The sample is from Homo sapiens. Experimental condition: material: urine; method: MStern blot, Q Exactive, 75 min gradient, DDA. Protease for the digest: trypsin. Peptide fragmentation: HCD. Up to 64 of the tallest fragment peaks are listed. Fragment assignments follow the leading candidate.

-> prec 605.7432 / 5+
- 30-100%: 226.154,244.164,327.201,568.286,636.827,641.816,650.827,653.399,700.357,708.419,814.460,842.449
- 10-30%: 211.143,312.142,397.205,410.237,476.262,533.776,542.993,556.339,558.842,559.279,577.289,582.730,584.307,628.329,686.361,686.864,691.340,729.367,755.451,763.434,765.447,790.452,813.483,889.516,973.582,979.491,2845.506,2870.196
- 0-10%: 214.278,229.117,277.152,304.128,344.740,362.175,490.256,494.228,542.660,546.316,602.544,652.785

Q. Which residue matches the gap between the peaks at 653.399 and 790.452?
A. It works out to 137.053, which fits histidine (H) (residue mass 137.059).

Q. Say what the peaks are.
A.
244.164 → y2
556.339 → y5
653.399 → y6
327.201 → y6++
790.452 → y7
889.516 → y8
558.842 → y10++
708.419 → y13++
813.483 → y15++
542.660 → y15+++
582.730 → y26^5
729.367 → b6
842.449 → b7
490.256 → b8++
533.776 → b9++
577.289 → b10++
650.827 → b11++
700.357 → b12++
226.154 → y2-H2O
568.286 → b10-H2O++
641.816 → b11-H2O++
814.460 → a7
211.143 → internal PL
397.205 → internal PLGE
410.237 → internal PLAQ
542.993 → y15+++ isotope

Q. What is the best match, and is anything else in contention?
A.
#1 DMVRINLHSSFVPLGELKVVHPLAQPK, probability 99%